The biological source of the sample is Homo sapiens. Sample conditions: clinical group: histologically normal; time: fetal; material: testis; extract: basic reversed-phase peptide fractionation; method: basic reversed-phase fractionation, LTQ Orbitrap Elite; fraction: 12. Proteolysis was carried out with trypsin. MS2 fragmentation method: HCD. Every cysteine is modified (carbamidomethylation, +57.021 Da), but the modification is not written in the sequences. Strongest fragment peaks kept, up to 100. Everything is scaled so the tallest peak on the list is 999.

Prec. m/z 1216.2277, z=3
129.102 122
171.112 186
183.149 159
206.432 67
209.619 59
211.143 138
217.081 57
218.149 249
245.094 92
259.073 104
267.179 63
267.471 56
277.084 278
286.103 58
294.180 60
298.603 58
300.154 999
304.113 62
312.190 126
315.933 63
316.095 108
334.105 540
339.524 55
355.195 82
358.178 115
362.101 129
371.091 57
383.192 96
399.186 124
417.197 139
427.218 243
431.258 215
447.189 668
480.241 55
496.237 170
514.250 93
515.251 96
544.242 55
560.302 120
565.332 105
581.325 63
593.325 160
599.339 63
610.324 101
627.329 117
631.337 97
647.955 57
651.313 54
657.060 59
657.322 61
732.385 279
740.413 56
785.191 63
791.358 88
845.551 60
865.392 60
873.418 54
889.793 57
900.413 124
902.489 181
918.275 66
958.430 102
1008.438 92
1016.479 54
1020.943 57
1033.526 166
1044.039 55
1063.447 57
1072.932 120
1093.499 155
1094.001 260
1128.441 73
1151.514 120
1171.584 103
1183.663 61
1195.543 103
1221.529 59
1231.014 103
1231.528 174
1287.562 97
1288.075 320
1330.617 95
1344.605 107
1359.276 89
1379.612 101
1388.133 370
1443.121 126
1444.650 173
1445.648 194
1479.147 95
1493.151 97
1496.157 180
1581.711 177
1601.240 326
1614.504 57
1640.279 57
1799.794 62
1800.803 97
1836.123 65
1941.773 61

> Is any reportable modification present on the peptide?
Yes, specifically oxidation on M4.

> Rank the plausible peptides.
#1 IGEM[Oxidation]PLTDSILCDGLTDAFHNCHMGITAENVAK (99%)

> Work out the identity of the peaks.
{"129.102": "y1-H2O", "171.112": "b2", "218.149": "y2", "286.103": "internal TDS-H2O", "294.180": "internal PLT-H2O", "300.154": "b3", "304.113": "internal TDS", "312.190": "internal PLT", "316.095": "internal GEM[Oxidation]-H2O", "334.105": "internal GEM[Oxidation]", "358.178": "y7-NH3++", "383.192": "b4-CH4SO", "417.197": "internal LTDS", "427.218": "internal PLTD", "431.258": "y4", "447.189": "b4", "480.241": "b5-CH4SO", "514.250": "internal PLTDS", "544.242": "b5", "560.302": "y5", "593.325": "b6-CH4SO", "627.329": "internal PLTDSI", "631.337": "y6", "657.322": "b6", "732.385": "y7", "791.358": "y14++", "900.413": "y16++", "902.489": "y9", "1008.438": "y18++", "1033.526": "y10", "1093.499": "y20++", "1094.001": "y20++ iso1", "1231.014": "y22++", "1287.562": "y23++", "1330.617": "y12", "1444.650": "y13", "1445.648": "y13 iso1", "1581.711": "y14", "1799.794": "y16", "1800.803": "y16 iso1"}

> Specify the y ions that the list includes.
y2, y4, y5, y6, y7, y9, y10, y12, y13, y14, y16, y18, y20, y22 and y23.

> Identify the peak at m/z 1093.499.
The peak at m/z 1093.499 is y20++: the last 20 residues (GLTDAFHNCHMGITAENVAK), charge 2+.